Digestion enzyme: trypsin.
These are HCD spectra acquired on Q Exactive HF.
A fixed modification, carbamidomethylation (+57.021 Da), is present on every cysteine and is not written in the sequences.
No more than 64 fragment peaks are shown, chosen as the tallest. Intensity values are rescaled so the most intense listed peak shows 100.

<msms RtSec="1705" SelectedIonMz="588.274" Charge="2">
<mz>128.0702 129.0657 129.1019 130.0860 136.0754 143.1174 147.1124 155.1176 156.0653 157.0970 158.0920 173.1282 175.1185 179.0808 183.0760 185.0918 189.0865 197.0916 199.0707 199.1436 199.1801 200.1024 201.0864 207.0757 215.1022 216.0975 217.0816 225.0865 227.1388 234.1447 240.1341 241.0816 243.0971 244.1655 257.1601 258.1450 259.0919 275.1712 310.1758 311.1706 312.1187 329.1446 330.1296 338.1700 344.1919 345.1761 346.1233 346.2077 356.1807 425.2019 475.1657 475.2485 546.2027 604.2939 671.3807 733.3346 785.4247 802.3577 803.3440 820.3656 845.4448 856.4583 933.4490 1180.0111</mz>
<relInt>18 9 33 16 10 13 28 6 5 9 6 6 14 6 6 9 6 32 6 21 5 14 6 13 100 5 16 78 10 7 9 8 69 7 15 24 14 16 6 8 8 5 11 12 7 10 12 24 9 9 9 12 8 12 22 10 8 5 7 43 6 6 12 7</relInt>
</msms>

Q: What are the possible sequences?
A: [+26.0157]-ESLSEEEAQK
Confidence: 90%

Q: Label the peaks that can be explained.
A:
| m/z | ion |
|---|---|
| 215.1022 | a2+ |
| 225.0865 | b2-H2O+ |
| 243.0971 | b2+ |
| 820.3656 | y7+ |
| 129.1019 | y1-H2O+ |
| 147.1124 | y1+ |
| 258.1450 | y2-NH3+ |
| 346.2077 | y3+ |
| 128.0702 | a1+ |
| 217.0816 | int SE |
| 275.1712 | y2+ |
| 130.0860 | y1-NH3+ |
| 257.1601 | y2-H2O+ |
| 200.1024 | int AQ |
| 259.0919 | int EE |
| 338.1700 | b3-H2O+ |
| 346.1233 | int SEE |
| 933.4490 | y8+ |
| 604.2939 | y5+ |
| 475.2485 | y4+ |
| 330.1296 | int EEA |
| 733.3346 | y6+ |
| 356.1807 | b3+ |
| 475.1657 | int SEEE |
| 425.2019 | b4-H2O+ |
| 241.0816 | int EE-H2O |
| 312.1187 | int EEA-H2O |
| 803.3440 | y7-NH3+ |
| 201.0864 | int EA |
| 183.0760 | int EA-H2O |
| 189.0865 | int SE-CO |
| 199.0707 | int SE-H2O |
| 802.3577 | y7-H2O+ |
| 329.1446 | int EAQ |
| 156.0653 | b1+ |

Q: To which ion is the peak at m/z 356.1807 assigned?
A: The peak at m/z 356.1807 comes from b3+, that is, the first 3 residues (ESL), charge 1+.

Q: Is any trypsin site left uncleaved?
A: None present.

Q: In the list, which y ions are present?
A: y1, y2, y3, y4, y5, y6, y7 and y8.